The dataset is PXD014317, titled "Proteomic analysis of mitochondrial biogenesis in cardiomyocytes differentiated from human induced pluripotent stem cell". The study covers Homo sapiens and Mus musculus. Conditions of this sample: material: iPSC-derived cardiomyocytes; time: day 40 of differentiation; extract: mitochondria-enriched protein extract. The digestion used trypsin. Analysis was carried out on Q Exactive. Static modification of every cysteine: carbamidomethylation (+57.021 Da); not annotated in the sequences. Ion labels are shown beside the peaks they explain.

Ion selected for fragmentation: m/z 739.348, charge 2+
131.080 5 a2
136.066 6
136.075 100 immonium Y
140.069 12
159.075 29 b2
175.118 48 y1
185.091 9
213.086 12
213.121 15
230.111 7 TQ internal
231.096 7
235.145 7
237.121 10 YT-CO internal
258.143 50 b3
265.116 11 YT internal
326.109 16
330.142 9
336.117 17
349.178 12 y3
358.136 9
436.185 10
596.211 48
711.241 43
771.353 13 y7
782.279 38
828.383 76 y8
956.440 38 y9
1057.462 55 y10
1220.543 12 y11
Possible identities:
  SAVYTQGSTAYSSR - 0.99
Molecular formula: C62H96N18O24; Matched intensity: 64%; Backbone bonds with an ion: 8 of 13; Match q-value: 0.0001; Source protein: Myomesin-1 (MYOM1, P52179); Residues: 36-49; Protein's organism: Homo sapiens; Neutral mass: 1476.681 Da; Order taken from the database: S1-A2, S8-Y11